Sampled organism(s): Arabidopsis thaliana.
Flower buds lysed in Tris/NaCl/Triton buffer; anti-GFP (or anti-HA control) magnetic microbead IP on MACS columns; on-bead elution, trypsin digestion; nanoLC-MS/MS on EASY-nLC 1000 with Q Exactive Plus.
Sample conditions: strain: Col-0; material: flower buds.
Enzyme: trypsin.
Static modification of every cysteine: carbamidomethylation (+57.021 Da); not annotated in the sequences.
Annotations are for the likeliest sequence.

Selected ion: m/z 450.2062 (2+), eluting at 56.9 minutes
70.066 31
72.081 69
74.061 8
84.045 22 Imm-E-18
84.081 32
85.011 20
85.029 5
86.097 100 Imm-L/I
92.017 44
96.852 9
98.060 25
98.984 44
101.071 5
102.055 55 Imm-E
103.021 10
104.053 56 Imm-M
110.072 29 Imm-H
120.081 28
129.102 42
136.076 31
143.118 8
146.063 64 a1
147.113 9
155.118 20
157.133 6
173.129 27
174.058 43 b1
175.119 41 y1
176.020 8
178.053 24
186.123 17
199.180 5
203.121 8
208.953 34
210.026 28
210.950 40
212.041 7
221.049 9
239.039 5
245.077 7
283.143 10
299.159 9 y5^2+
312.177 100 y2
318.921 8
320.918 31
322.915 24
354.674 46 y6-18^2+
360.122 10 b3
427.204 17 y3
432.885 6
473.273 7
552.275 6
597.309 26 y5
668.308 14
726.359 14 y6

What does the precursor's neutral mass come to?
From (m/z − 1.00728) × 2 we get 898.398 Da.

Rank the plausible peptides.
[+42.0106]-MEGIDHR (0.99)

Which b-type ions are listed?
b1 and b3.